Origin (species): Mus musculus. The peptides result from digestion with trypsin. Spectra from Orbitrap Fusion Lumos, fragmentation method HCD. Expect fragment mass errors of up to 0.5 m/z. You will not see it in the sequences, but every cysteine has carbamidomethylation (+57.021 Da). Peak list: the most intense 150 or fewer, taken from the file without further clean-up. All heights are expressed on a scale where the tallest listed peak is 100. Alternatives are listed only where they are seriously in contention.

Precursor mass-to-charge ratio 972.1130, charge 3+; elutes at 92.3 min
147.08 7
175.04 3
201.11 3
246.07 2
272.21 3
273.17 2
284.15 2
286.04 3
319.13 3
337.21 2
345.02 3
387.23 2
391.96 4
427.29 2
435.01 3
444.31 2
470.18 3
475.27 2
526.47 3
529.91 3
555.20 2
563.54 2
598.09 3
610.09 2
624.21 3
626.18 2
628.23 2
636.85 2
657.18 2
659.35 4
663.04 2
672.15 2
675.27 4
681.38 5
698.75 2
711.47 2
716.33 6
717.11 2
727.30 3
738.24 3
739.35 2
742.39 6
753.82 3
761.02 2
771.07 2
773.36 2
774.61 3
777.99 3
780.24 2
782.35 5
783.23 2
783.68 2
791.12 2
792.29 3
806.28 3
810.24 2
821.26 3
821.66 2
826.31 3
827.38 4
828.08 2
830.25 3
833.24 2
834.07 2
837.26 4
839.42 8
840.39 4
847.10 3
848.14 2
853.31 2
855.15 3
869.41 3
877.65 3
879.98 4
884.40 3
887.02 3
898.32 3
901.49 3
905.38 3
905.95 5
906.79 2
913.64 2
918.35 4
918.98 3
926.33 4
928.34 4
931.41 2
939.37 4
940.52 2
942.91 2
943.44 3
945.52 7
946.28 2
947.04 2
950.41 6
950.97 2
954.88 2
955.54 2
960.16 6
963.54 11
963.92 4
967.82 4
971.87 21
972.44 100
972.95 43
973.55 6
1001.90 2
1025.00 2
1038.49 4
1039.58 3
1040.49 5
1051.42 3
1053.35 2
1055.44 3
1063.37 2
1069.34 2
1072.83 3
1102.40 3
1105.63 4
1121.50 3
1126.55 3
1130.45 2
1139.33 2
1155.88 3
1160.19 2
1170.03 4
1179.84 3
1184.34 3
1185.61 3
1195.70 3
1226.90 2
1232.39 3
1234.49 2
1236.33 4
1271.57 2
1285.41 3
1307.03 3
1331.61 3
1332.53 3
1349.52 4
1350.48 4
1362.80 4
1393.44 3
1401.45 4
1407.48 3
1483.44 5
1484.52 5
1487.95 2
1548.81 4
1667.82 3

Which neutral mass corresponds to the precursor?
Multiplying (m/z − 1.00728) by 3 gives a neutral mass of 2913.317 Da.

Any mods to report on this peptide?
Yes, the peptide bears oxidation on M8.

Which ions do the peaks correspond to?
175.04 y1 +R
272.21 y2 +P
681.38 y7
810.24 y8 +E
939.37 y9 +E
1040.49 y10 +T
1184.34 y12 +GS
1271.57 y13 +S
1483.44 y15 +PD
742.39 y15(2+)
777.99 y16(2+) +A
1667.82 y17 +I
1170.03 y23(2+)
1307.03 y25(2+) +CD
1401.45 y27(2+) +ST
201.11 b2 +IS
898.32 b8
716.33 b13(2+)
284.15 b3-H2O
940.52 y9 M+1
1484.52 y15 M+1

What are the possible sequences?
1) ISTCDSSM[Oxidation]VHIIAPDSGSTEEGPAPSPR: 0.99

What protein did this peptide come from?
Nesprin-2 (Syne2, Q6ZWQ0), residues 4159 to 4186.

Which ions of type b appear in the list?
b2, b8 and b13.

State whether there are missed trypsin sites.
No missed sites.

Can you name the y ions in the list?
y1, y2, y7, y8, y9, y10, y12, y13, y15, y16, y17, y23, y25 and y27.